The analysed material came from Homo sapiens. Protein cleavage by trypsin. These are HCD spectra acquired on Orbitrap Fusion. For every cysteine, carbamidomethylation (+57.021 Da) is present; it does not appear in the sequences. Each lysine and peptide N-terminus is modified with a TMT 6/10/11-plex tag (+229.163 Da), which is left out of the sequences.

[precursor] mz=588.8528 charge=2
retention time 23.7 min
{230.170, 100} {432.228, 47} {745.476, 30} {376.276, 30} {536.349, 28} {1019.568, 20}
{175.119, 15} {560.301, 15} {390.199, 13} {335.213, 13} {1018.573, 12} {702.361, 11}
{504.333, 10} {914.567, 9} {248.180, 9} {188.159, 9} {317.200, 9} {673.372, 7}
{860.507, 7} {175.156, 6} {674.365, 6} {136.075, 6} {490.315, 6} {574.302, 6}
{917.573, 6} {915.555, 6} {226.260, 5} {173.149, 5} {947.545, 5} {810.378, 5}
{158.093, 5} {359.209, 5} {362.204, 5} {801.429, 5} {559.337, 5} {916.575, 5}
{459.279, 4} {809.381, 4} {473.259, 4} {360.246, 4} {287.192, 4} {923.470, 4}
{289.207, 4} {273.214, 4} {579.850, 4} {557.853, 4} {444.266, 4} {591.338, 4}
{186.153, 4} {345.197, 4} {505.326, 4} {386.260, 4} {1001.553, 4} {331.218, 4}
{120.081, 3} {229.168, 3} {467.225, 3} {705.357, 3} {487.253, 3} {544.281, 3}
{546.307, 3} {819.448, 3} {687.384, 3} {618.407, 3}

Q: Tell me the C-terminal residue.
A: Lysine [K].

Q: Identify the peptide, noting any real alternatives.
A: SN[+0.9840]GAIQK
Conf.: 0.85
Other contenders: SDIGQAK, probability 0.10
Another sequence also explains some of the peaks.

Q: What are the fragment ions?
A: 376.276 -> y1; 504.333 -> y2; 745.476 -> y5; 860.507 -> y6; 317.200 -> b1; 432.228 -> b2; 673.372 -> b5; 801.429 -> b6; 289.207 -> a1; 579.850 -> p-H2O²⁺; 230.170 -> intact tag

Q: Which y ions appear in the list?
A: y1, y2, y5 and y6.

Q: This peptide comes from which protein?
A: General vesicular transport factor p115 (USO1, O60763), residues 196 to 202.

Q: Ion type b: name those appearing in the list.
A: b1, b2, b5 and b6.